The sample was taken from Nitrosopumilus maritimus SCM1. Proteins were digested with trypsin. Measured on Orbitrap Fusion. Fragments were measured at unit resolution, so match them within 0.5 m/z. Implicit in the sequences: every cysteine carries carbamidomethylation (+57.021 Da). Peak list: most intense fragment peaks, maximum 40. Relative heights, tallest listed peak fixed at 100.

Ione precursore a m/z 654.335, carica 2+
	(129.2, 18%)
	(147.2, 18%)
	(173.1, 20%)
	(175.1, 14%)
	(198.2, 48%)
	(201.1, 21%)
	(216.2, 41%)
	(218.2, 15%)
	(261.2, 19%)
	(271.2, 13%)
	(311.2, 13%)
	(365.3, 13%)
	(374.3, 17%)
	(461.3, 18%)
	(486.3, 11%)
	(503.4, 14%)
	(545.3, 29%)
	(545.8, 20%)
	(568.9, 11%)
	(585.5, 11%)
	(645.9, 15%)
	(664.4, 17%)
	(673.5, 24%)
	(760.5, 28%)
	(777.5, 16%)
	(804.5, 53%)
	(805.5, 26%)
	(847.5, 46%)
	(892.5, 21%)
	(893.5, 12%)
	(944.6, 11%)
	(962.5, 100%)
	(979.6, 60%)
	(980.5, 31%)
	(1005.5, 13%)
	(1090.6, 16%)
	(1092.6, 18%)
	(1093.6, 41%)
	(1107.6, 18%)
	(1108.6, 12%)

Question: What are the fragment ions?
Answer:
ion	m/z
y1 +K	147.2
y2 +A	218.2
y3 +F	365.3
y6 +NNA	664.4
y7 +L	777.5
y8 +D	892.5
y9 +S	979.6
y10 +Q	1107.6
b2 +VT	201.1
b10	1090.6
y1-H2O	129.2
y7-NH3	760.5
y9-NH3	962.5
y10-H2O^2+	545.3
b3-H2O	311.2
a2	173.1
a5	503.4
y8 13C	893.5
y9 13C	980.5
y10 13C	1108.6

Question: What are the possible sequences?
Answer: VTQSDLNNAFAK - 0.99

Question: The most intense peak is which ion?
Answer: The ion y9-NH3 gives the peak at m/z 962.5; it corresponds to the last 9 residues (SDLNNAFAK), charge 1+ after loss of ammonia.